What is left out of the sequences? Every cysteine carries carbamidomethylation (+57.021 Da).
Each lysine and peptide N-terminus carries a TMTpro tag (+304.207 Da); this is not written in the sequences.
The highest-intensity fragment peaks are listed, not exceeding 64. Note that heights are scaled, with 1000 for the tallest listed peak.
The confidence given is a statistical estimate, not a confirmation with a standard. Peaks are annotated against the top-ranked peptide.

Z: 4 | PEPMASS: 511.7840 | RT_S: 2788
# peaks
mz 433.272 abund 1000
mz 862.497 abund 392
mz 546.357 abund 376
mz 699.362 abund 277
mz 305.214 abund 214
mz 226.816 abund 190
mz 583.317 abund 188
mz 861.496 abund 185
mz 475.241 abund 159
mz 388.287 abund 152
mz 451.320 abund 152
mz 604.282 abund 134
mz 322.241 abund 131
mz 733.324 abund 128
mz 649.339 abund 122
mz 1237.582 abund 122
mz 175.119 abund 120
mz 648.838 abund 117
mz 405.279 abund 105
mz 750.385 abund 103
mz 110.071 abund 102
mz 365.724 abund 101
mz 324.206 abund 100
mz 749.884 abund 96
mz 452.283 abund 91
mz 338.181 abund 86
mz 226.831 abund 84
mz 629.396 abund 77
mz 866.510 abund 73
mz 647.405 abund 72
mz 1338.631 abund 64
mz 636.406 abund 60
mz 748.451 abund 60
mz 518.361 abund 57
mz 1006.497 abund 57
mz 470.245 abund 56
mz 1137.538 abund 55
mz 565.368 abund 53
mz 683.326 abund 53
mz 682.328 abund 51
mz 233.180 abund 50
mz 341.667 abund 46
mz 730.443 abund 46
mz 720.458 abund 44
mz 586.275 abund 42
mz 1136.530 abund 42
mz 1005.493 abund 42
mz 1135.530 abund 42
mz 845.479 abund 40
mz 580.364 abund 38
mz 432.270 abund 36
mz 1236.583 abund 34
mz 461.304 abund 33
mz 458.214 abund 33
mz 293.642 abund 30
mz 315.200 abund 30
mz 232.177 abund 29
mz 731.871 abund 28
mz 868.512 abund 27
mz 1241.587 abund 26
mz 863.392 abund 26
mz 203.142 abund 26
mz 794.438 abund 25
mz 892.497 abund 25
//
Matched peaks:
y1 +R	175.119
y2 +Y	338.181
y3 +H	475.241
y4 +E	604.282
y5 +E	733.324
y6^2+ +K	583.317
y7^2+ +M	648.838
y8^2+ +T	699.362
y9^2+ +T	749.884
b1 +Q	433.272
b2 +L	546.357
b3 +T	647.405
b4 +T	748.451
y3-17	458.214
y4-18	586.275
y4-18^2+	293.642
b3-18	629.396
b4-18	730.443
a1	405.279
a2	518.361
a4	720.458
int. TMKE	794.438
imm H	110.071
whole tag	305.214
y7^2+ isotope	649.339
y9^2+ isotope	750.385
Putative peptide: QLTTMKEEHYR [almost certain, 99%]
Modifications: only the fixed ones; Chemical formula: C77[13C]14H148N20[15N]4O26S; Monoisotopic mass: 2043.1068 Da; Bond coverage: 10 of 10

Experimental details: The enzyme used for digestion was trypsin. Instrument of acquisition: Orbitrap Fusion Lumos.